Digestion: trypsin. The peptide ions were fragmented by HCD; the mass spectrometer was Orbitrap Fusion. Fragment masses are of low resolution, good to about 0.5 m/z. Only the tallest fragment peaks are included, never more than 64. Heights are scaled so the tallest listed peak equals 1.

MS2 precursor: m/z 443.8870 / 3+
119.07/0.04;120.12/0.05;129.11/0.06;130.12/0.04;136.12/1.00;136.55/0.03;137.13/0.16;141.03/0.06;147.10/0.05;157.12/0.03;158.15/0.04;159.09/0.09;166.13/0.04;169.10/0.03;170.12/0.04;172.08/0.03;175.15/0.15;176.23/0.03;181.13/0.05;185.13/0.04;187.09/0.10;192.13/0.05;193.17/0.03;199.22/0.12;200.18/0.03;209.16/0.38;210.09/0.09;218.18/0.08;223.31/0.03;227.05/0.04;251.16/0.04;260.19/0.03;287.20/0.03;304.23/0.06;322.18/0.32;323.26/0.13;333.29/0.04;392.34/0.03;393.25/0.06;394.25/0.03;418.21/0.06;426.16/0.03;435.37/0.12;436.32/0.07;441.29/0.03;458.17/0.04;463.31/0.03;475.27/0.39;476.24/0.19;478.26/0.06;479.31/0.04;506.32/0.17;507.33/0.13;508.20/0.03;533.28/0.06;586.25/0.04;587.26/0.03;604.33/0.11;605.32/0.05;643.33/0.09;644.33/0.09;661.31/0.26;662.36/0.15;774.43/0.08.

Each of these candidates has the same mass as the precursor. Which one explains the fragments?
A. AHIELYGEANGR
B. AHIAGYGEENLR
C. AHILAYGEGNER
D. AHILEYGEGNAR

C

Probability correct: 99%
Peak labels: 136.12 imm. Y | 475.27 y4 | 209.16 b2 | 322.18 b3 | 661.31 y6 | 506.32 b5 | 175.15 y1 | 662.36 y6 iso1 | 435.37 b4 | 604.33 y5 | 644.33 y6-NH3 | 643.33 y6-H2O | 418.21 y3 | 605.32 y5 iso1 | 181.13 a2 | 158.15 y1-NH3 | 586.25 y5-H2O | 287.20 y2-NH3 | 157.12 y1-H2O